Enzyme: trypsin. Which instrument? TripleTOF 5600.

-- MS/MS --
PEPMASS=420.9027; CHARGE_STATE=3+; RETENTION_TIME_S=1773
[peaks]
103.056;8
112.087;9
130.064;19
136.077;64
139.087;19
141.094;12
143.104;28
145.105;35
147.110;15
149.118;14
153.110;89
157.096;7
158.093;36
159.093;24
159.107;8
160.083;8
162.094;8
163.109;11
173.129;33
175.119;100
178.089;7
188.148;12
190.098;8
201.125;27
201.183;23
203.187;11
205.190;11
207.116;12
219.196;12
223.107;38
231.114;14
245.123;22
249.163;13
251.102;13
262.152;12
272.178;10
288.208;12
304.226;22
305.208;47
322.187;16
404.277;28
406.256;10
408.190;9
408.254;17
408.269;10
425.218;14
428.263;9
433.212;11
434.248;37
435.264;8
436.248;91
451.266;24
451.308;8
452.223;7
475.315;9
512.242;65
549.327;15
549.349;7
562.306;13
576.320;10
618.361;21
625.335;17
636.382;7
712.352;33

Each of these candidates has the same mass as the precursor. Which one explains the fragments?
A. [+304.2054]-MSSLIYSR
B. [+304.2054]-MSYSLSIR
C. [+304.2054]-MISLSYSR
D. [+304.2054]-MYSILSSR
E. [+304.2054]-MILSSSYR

Which one? C, [+304.2054]-MISLSYSR.

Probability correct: 99%
Annotation:
m/z 175.119: y1+
m/z 262.152: y2+
m/z 425.218: y3+
m/z 512.242: y4+
m/z 625.335: y5+
m/z 712.352: y6+
m/z 436.248: b1+
m/z 549.327: b2+
m/z 158.093: y1-NH3+
m/z 245.123: y2-NH3+
m/z 408.190: y3-NH3+
m/z 618.361: b3-H2O+
m/z 408.254: a1+
m/z 112.087: imm. R-NH3
m/z 136.077: imm. Y